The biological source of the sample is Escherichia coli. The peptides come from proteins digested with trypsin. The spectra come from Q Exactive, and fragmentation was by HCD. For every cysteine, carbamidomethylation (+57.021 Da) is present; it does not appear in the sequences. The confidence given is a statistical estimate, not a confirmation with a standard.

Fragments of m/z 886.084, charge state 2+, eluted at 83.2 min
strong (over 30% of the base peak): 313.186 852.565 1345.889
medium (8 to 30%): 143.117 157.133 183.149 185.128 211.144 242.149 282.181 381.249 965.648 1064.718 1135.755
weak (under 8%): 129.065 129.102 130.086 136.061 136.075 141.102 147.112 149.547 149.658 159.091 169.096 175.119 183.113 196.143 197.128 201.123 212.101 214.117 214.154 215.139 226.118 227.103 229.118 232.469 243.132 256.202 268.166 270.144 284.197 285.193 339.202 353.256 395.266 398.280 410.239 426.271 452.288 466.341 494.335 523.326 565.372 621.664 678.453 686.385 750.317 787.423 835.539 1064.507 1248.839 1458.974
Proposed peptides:
* ALQLPIAVLPVAALLLR | 0.99
Chemical formula: C85H151N21O19 | Backbone bonds with an ion: 9 of 16 | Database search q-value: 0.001 | Protein: PTS system N-acetylglucosamine-specific EIICBA component (nagE, P09323) | Location: 13-29 | Organism: Escherichia coli
Fragment matches: y13 (1345.889), b3 (313.186), y8 (852.565), b2 (185.128), y9 (965.648), a2 (157.133), y11 (1135.755), y10 (1064.718), PIA internal (282.181), PIAV internal (381.249), LQ internal (242.149), LP-CO internal (183.149), LP internal (211.144), y1 (175.119), y12 (1248.839), y14 (1458.974), PIAVL internal (494.335), PVAALL internal (565.372), LQ-CO internal (214.154), PV internal (197.128), b4 (426.271), IAV internal (284.197), LQLP internal (452.288), QLP internal (339.202), LPIA internal (395.266), y8-NH3 (835.539), a3 (285.193), b5 (523.326), PVA internal (268.166)